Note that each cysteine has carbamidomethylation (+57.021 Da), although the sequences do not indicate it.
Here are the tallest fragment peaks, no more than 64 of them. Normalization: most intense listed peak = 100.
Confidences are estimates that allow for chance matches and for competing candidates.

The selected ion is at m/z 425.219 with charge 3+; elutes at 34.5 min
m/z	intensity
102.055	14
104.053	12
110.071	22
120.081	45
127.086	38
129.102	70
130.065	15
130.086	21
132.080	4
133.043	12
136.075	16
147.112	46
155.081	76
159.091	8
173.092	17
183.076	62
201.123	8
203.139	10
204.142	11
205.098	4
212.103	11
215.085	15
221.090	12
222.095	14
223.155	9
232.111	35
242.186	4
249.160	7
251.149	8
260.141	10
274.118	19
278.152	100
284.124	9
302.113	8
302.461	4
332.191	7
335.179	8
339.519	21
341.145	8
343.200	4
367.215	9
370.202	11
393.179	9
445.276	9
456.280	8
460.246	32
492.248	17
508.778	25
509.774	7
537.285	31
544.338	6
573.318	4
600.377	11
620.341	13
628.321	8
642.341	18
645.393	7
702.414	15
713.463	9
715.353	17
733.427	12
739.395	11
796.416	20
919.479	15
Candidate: EAGPGELKVDMK
How sure: 99%
Modifications: none | Molecular formula: C54H92N14O19S | Cleavages seen: 9 of 11 | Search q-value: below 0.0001
Annotated peaks: 147.11: y1, 278.15: y2, 393.18: y3, 492.25: y4, 620.34: y5, 733.43: y6, 367.22: y6 2+, 919.48: y8, 460.25: y8 2+, 508.78: y9 2+, 339.52: y9 3+, 537.29: y10 2+, 129.10: y1-H2O, 130.09: y1-NH3, 260.14: y2-H2O, 183.08: b2-H2O, 102.06: a1, 173.09: a2, 212.10: int(GPG), 284.12: int(PGE), 341.15: int(GPGE), 456.28: int(LKVD), 104.05: M immonium
Likely co-fragmented peptide: FGTVLGQK (2+), giving 205.10: b2, 332.19: y3, 445.28: y4, 645.39: y6, 702.41: y7

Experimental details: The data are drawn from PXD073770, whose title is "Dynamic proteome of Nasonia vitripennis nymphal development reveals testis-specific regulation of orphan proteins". The material is from Nasonia vitripennis. Digestion was done with trypsin. MS used: Q Exactive HF.